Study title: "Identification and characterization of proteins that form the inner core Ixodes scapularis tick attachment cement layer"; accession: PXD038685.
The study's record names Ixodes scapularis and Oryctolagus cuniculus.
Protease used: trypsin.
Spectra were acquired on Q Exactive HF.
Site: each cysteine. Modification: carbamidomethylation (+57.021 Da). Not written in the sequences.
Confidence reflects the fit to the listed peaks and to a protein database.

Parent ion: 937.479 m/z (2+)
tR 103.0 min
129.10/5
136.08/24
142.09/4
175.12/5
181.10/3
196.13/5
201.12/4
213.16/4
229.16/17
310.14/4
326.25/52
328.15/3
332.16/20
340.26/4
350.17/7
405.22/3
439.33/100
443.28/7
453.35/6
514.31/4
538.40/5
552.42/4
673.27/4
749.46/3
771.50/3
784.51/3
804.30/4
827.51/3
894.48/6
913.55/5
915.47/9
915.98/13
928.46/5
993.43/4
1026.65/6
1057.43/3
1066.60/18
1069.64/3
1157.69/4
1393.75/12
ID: VSYMPTEPGYYIVNLK (highly likely, 90%)
Chemical formula: C88H132N18O25S
Explained intensity: 25%
Bonds covered: 4 of 15
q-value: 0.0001
Source protein: Uncharacterized protein (IscW_ISCW022060, B7QB85)
Residues the ladder does not order: V1-Y3, P5-E7, P8-Y10, Y11-K16
Explained peaks: {"749.46": "y6", "1066.60": "y9", "1393.75": "y12", "350.17": "b3", "129.10": "y1-H2O", "332.16": "b3-H2O", "928.46": "p-H2O++", "310.14": "internal PTE-H2O", "328.15": "internal PTE", "136.08": "imm. Y"}